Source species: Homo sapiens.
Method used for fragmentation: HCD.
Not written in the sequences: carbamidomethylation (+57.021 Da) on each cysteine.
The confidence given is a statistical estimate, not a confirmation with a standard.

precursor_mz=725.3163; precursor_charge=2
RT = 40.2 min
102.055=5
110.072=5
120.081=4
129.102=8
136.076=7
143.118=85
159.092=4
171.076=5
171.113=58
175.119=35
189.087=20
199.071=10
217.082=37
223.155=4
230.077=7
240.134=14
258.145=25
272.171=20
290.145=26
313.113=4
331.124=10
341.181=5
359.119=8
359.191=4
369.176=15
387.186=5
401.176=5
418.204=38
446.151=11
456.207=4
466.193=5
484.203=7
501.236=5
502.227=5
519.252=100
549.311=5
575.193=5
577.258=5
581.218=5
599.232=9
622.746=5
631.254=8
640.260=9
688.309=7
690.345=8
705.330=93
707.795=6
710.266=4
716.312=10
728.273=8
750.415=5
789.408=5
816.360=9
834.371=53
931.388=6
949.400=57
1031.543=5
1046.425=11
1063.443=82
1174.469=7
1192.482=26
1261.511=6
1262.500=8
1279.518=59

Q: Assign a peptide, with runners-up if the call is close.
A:
- GLSENDEWTQDR (99%)

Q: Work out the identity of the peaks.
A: 102.055 immonium E | 143.118 a2 | 159.092 immonium W | 171.113 b2 | 175.119 y1 | 189.087 SE-CO internal | 199.071 SE-H2O internal | 217.082 SE internal | 230.077 ND internal | 240.134 b3-H2O | 258.145 b3 | 290.145 y2 | 313.113 SEN-H2O internal | 331.124 SEN internal | 359.119 END internal | 359.191 a4 | 369.176 b4-H2O | 387.186 b4 | 401.176 y3-NH3 | 418.204 y3 | 446.151 SEND internal | 484.203 b5-NH3 | 502.227 y4-NH3 | 519.252 y4 | 599.232 b6-NH3 | 631.254 y10-H2O^2 | 640.260 y10^2 | 688.309 y5-NH3 | 705.330 y5 | 716.312 prec-H2O^2 | 728.273 b7-NH3 | 816.360 y6-H2O | 834.371 y6 | 949.400 y7 | 1046.425 y8-NH3 | 1063.443 y8 | 1174.469 y9-H2O | 1192.482 y9 | 1261.511 y10-H2O | 1262.500 y10-NH3 | 1279.518 y10

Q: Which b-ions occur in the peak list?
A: b2, b3 and b4.

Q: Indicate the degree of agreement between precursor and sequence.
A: The mass error is +0.9 ppm, as the calculated m/z is 725.3157.

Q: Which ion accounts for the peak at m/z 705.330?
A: The signal at m/z 705.330 is annotated y5: the last 5 residues (WTQDR), charge 1+.

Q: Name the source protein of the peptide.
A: M1-specific T cell receptor beta chain (TRB, P0DSE2), residues 233 to 244 (shared; other genes: 2).